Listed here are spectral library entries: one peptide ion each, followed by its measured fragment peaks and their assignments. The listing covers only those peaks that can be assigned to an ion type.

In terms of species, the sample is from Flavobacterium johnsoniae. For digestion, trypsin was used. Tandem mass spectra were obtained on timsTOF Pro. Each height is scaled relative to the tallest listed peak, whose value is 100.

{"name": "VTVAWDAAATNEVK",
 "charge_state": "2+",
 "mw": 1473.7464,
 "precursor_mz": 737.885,
 "ms2": [[282.179, 35, "b3-H2O"], [489.260, 12, "y4"], [539.289, 17, "b5-H2O"], [544.248, 16, "y10-NH3++"], [590.303, 37, "y5"], [661.353, 46, "y6"], [672.334, 11, "b6"], [732.382, 60, "y7"], [803.423, 48, "y8"], [900.444, 17, "y9-H2O"], [918.448, 100, "y9"], [1086.537, 12, "y10-H2O"], [1104.542, 97, "y10"], [1175.568, 34, "y11"], [1375.672, 16, "y13"]]}
Posterior probability: 99%

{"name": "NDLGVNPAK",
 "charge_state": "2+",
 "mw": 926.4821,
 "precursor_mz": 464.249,
 "ms2": [[218.150, 3, "y2"], [286.139, 4, "int. DLG"], [315.200, 25, "y3"], [326.132, 9, "b3-NH3"], [411.235, 6, "y4-H2O"], [412.216, 3, "y4-NH3"], [429.244, 41, "y4"], [481.238, 3, "b5-H2O"], [499.255, 4, "b5"], [528.312, 14, "y5"], [585.339, 100, "y6"], [681.388, 9, "y7-NH3"], [698.417, 57, "y7"]]}
Posterior probability: 99%